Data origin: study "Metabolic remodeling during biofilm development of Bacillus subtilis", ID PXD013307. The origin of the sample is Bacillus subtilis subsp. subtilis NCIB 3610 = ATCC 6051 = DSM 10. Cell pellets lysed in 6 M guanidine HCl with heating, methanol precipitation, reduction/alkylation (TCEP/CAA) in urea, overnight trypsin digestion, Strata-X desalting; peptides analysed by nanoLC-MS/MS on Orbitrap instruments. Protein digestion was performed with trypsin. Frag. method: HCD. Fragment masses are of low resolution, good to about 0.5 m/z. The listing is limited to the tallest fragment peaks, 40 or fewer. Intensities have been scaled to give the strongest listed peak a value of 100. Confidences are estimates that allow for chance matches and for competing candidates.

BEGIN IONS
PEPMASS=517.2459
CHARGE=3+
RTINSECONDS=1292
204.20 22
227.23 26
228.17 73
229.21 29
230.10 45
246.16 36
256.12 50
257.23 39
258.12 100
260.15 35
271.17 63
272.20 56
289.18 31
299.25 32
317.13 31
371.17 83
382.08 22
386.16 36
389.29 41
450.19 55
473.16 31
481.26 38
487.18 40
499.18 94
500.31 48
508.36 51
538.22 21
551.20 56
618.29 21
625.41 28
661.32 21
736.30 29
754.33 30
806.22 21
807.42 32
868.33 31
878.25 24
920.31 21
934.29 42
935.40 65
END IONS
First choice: RNPIGSENMTGM(ox)AR
How sure: confident, 99%
PTMs: oxidation on M12; Calculated monoisotopic mass: 1548.7137 Da; Precursor mass error: +1.4 ppm; Cleavages seen: 9 of 13; Precursor neutral mass: 1548.716 Da
Peak identities:
* 246.16 = y2
* 450.19 = y4
* 551.20 = y5
* 271.17 = b2
* 481.26 = b4
* 538.22 = b5
* 625.41 = b6
* 754.33 = b7
* 868.33 = b8
* 228.17 = y2-H2O
* 736.30 = b7-H2O